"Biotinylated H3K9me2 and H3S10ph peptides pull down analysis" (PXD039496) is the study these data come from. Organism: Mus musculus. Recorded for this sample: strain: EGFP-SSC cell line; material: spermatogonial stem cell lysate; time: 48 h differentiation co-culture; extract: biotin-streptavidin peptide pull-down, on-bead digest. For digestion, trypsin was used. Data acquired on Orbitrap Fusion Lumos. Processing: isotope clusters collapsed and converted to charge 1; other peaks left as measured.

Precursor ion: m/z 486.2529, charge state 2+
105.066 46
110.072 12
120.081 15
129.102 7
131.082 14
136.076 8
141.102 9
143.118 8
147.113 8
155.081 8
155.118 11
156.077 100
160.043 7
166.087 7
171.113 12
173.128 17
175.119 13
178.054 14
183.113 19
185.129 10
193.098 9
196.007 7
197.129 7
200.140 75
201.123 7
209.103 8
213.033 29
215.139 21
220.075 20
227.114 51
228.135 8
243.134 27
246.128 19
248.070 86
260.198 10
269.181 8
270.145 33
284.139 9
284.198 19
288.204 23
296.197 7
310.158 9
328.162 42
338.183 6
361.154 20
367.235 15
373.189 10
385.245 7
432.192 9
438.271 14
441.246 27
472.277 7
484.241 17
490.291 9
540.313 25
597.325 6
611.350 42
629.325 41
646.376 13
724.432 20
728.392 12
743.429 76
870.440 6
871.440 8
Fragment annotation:
- 110.07: imm. H
- 156.08: y1
- 209.10: y2-H2O
- 220.08: a2
- 227.11: y2
- 248.07: b2
- 284.20: internal-LAV
- 328.16: y3
- 361.15: b3
- 385.25: internal-AVLT
- 432.19: b4
- 441.25: y4
- 540.31: y5
- 611.35: y6
- 724.43: y7
Proposed sequence: SC[+57.0215]LAVLTAH
Chance of being right: 0.99
Lower-ranked matches: none
Modified residues: carbamidomethylation on C2
Monoisotopic mass: 970.4906 Da
Error: +0.7 ppm
Explained intensity: 39%
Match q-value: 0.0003
Protein: Transducin beta-like protein 3 (Tbl3, Q8C4J7)
Precursor neutral mass: 970.491 Da
Order not shown by the fragments: S1-C2